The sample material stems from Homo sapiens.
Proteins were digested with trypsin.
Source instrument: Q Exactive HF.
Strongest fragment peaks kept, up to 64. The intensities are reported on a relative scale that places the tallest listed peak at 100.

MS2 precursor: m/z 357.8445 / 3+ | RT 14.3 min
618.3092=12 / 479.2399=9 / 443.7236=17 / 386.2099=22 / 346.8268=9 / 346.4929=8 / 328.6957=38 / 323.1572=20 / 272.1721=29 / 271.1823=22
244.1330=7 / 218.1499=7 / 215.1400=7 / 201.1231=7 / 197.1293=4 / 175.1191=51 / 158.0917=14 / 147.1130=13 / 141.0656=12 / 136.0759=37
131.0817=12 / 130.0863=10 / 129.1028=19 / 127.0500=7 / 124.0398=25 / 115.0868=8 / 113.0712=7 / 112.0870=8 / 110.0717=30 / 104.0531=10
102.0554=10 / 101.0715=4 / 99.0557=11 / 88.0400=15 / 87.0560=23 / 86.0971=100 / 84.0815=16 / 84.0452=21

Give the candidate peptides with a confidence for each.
{"NADDDRIPR": 0.99}

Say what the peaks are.
86.0971 = imm(L/I) | 87.0560 = a1+ | 88.0400 = imm(D) | 112.0870 = imm(R-NH3) | 158.0917 = a2+ | 175.1191 = y1+ | 271.1823 = y4++ | 272.1721 = y2+ | 328.6957 = y5++ | 386.2099 = y6++ | 443.7236 = y7++ | 479.2399 = y8++